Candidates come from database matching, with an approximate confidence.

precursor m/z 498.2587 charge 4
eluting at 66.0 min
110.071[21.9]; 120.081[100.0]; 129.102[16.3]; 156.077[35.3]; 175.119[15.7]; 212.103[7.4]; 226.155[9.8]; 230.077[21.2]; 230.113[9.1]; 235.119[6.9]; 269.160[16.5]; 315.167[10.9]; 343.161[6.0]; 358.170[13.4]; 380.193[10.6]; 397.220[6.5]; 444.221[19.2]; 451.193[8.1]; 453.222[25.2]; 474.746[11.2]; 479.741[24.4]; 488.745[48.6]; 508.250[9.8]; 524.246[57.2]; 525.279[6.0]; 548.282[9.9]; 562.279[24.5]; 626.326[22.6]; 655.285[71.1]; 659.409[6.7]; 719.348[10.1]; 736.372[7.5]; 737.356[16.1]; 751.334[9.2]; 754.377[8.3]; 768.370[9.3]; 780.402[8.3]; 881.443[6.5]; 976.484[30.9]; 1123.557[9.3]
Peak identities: 156.077 is y1 +H, 269.160 is y2 +L, 397.220 is y3 +Q, 525.279 is y4 +Q, 626.326 is y5 +T, 754.377 is y6 +Q, 226.155 is b2 +PK, 453.222 is b9^2, 976.484 is b10 +A, 488.745 is b10^2, 1123.557 is b11 +F, 562.279 is b11^2, 380.193 is y3-17, 508.250 is y4-17, 736.372 is y6-18, 737.356 is y6-17, 444.221 is b9-18^2, 479.741 is b10-18^2, 212.103 is QT-18 internal, 230.113 is QT internal, 235.119 is PH internal, 358.170 is QTQ internal, 451.193 is PHSE internal, 110.071 is imm. H, 120.081 is imm. F
Ranking: {"PKPHSEAGTAFIQTQQLH": "99%"}
Formula: C88H136N26O27
Bonds covered: 10 of 17
From protein: Pyruvate kinase PKM (Pkm, P52480)
Location: 2-19
Taxon: Mus musculus
Precursor neutral mass: 1989.006 Da
Specificity: one end was not made by the enzyme
Stretches of unproven order: P1-K2, P3-T9

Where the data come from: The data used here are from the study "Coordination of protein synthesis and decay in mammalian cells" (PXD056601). Organism(s): Mus musculus. The protease used was trypsin. The peptide ions were fragmented by HCD; the mass spectrometer was Orbitrap Exploris 480.